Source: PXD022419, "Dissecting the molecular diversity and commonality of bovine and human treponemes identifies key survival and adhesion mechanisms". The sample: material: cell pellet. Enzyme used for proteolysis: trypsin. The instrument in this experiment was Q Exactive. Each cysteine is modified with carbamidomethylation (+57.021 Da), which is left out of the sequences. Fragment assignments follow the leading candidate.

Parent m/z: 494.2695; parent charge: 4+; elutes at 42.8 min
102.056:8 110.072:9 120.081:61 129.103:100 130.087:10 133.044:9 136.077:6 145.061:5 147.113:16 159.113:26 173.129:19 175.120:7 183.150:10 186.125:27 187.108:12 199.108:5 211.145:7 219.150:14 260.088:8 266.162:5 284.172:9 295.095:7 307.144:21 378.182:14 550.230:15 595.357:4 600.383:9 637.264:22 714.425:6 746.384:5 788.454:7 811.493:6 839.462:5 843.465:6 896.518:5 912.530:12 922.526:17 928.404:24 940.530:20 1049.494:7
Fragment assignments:
  147.113 y1 +K
  307.144 y2 +C
  378.182 y3 +A
  550.230 y5 +GD
  637.264 y6 +S
  129.103 y1-H2O
  130.087 y1-NH3
  260.088 int SGD
  595.357 int PLIDR
  120.081 immonium F
  133.044 immonium C(cam)
Match: LGKPLIDRPFTVSGDACK
Confidence: 0.90
Modifications: only the fixed ones; Molecular formula: C87H144N24O26S; Measured neutral mass: 1973.049 Da